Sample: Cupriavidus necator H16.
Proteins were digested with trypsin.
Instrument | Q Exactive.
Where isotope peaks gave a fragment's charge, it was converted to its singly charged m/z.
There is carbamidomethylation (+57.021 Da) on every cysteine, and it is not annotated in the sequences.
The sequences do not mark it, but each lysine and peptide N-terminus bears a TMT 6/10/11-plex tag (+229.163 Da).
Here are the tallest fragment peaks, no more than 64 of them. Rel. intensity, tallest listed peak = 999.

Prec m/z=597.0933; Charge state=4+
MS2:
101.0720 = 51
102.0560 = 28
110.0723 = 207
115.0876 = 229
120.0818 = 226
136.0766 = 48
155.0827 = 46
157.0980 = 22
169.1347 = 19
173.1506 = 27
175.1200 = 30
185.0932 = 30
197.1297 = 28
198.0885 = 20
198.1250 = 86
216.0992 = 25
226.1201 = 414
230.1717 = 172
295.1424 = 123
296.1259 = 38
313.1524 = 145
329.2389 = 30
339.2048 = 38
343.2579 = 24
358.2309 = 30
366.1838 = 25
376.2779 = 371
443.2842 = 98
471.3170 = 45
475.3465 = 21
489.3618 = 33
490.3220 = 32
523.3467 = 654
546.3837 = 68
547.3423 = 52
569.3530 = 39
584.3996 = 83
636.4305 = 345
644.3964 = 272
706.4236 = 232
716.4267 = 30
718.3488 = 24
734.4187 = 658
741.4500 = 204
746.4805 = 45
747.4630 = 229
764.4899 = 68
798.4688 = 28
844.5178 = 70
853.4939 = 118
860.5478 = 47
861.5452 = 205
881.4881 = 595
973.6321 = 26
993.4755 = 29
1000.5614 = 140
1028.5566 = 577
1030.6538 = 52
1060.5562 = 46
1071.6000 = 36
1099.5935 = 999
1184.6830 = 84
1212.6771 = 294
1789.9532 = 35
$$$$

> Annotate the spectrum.
376.2779 y_1 +K, 523.3467 y_2 +F, 636.4305 y_3 +I, 764.4899 y_4 +Q, 861.5452 y_5 +P, 329.2389 b_1 +V, 443.2842 b_2 +N, 734.4187 b_5 +PGH, 881.4881 b_6 +F, 1028.5566 b_7 +F, 1099.5935 b_8 +A, 1212.6771 b_9 +L, 746.4805 y_4-H2O, 747.4630 y_4-NH3, 844.5178 y_5-NH3, 706.4236 a_5, 853.4939 a_6, 1000.5614 a_7, 1071.6000 a_8, 1184.6830 a_9, 155.0827 internal PG, 157.0980 internal SP-CO, 185.0932 internal SP, 198.0885 internal QS-H2O, 198.1250 internal PQ-CO, 216.0992 internal QS, 226.1201 internal PQ, 295.1424 internal PQS-H2O, 313.1524 internal PQS, 339.2048 internal LPQ, 366.1838 internal FFA, 101.0720 imm(Q), 110.0723 imm(H), 120.0818 imm(F), 230.1717 intact tag

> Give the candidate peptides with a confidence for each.
VNPGHFFALPQSPQIFK
Confidence: 0.99

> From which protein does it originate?
Aspartate--tRNA(Asp/Asn) ligase (aspS, Q0KEG8), residues 186 to 202.

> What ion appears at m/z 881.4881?
mz=881.4881; ion=b_6; description=the first 6 residues (VNPGHF), charge 1+

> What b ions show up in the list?
b1, b2, b5, b6, b7, b8 and b9.